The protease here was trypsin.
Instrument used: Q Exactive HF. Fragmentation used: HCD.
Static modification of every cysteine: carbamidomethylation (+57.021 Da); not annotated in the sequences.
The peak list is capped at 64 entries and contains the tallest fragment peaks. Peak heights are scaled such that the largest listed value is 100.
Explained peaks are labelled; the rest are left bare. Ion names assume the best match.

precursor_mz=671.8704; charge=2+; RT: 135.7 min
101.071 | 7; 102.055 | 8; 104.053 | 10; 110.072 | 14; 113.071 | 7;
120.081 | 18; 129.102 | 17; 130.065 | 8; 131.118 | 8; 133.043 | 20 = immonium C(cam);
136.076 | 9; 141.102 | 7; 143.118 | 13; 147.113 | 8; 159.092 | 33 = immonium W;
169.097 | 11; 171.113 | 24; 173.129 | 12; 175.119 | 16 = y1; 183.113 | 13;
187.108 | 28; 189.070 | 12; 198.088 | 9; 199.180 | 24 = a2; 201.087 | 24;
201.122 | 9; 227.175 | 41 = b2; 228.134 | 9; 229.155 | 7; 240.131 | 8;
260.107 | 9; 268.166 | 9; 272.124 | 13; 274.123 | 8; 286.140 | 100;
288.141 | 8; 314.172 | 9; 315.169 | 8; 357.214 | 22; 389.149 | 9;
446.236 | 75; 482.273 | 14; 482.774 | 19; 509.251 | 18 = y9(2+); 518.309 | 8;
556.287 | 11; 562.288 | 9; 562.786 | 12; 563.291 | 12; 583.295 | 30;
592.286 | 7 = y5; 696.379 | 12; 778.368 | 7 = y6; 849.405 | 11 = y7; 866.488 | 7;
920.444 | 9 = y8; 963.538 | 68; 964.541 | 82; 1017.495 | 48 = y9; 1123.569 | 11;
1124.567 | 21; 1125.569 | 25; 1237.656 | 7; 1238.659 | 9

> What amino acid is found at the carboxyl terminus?
Arginine, i.e. R.

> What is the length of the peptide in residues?
It contains 12 residues.

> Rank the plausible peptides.
  ILVPAAWCTVGR 0.99
Probably mixed in: LGDVGMAELCPGLLHPSSR (3+), giving 171.113 [b2], 286.140 [b3], 446.236 [y4], 583.295 [y5], 696.379 [y6], 866.488 [y8], 963.538 [y9], 1123.569 [y10]